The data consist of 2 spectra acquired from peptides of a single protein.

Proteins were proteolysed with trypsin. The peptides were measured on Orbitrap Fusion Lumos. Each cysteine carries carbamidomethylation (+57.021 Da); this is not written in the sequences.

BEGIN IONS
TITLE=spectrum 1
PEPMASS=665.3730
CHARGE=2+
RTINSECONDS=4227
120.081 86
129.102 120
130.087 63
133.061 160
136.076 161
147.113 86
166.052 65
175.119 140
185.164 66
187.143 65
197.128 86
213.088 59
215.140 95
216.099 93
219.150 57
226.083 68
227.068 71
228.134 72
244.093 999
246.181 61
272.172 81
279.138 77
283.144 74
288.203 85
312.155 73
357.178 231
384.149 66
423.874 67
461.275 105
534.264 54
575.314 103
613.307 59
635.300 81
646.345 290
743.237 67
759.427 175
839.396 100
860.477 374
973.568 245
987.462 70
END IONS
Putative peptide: DQILTIANTNVK - 99%
Peak annotations:
y1	147.113
y2	246.181
y4	461.275
y5	575.314
y6	646.345
y7	759.427
y8	860.477
y9	973.568
b2	244.093
b3	357.178
y1-H2O	129.102
y1-NH3	130.087
b2-H2O	226.083
b2-NH3	227.068
a2	216.099
int. LT-CO	187.143
int. LT-H2O	197.128
int. LT	215.140

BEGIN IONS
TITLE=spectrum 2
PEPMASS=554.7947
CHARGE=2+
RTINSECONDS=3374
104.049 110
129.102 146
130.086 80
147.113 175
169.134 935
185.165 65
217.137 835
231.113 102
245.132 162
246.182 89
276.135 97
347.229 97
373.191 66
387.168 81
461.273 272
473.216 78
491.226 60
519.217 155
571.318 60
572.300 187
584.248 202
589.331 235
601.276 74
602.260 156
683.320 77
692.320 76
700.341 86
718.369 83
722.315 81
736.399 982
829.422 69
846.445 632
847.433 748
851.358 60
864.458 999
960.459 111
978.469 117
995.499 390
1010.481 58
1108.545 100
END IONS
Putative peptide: LMQFQNTVK - 99%
Peak annotations:
y1	147.113
y2	246.182
y3	347.229
y4	461.273
y5	589.331
y6	736.399
y7	864.458
y8	995.499
b2	245.132
b3	373.191
y1-H2O	129.102
y1-NH3	130.086
y5-H2O	571.318
y5-NH3	572.300
y7-H2O	846.445
y7-NH3	847.433
y8-NH3	978.469
a2	217.137
int. QF	276.135
int. FQNT	491.226

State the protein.
Cilia- and flagella-associated protein 58 central coiled coil domain-containing protein (g.34947, A0A1B6ES40, Cuerna arida).

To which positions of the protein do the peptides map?
DQILTIANTNVK (89-100), LMQFQNTVK (275-283).

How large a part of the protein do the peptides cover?
Residues covered: 21; residues in the protein: 736; coverage: 3%.